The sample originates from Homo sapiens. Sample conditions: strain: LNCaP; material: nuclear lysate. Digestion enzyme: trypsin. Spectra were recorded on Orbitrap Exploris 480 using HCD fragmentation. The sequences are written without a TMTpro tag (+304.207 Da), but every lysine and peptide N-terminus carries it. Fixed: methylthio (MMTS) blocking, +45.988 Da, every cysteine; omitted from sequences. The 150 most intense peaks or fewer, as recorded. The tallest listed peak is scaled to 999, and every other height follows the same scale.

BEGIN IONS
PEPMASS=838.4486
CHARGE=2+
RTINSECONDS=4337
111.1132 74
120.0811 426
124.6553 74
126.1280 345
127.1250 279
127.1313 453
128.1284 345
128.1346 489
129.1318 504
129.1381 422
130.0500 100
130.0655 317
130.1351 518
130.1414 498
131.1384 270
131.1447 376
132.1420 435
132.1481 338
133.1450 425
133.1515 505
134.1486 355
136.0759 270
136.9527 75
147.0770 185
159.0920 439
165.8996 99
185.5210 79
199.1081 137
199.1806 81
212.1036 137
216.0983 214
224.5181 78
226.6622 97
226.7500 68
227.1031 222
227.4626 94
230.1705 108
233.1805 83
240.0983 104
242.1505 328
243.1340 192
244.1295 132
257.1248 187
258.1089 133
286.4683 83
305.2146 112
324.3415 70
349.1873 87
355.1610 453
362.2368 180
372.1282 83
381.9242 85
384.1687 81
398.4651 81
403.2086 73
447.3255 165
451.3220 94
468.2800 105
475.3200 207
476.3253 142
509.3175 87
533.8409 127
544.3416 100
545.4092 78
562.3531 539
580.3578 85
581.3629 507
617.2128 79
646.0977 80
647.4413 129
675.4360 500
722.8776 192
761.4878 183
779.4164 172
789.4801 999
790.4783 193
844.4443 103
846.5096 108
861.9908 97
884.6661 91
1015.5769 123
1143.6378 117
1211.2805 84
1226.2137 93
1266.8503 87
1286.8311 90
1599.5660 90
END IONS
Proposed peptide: GISLNPEQWSQL
Confidence in the match: 99%
PTMs: only the fixed ones | Molecular formula: C69[13C]7H119N17[15N]2O23 | Theoretical neutral mass: 1674.8902 Da | Neutral mass: 1674.883 Da | Termini: one end was not made by the enzyme | Order not shown by the fragments: P6-E7, W9-L12
Fragment assignments:
| m/z | ion |
|---|---|
| 789.4801 | b5 |
| 562.3531 | b3 |
| 130.1351 | reporter |
| 133.1515 | reporter |
| 129.1318 | reporter |
| 675.4360 | b4 |
| 130.1414 | reporter |
| 128.1346 | reporter |
| 355.1610 | internal PEQ |
| 127.1313 | reporter |
| 159.0920 | immonium W |
| 132.1420 | reporter |
| 133.1450 | reporter |
| 129.1381 | reporter |
| 131.1447 | reporter |
| 134.1486 | reporter |
| 128.1284 | reporter |
| 126.1280 | reporter |
| 132.1481 | reporter |
| 242.1505 | y2-H2O |
| 127.1250 | reporter |
| 131.1384 | reporter |
| 475.3200 | b2 |
| 790.4783 | b5 13C |
| 243.1340 | y2-NH3 |
| 761.4878 | a5 |
| 362.2368 | b1 |
| 447.3255 | a2 |
| 647.4413 | a4 |
| 1015.5769 | b7 |
| 1143.6378 | b8 |
| 305.2146 | whole tag |
| 544.3416 | b3-H2O |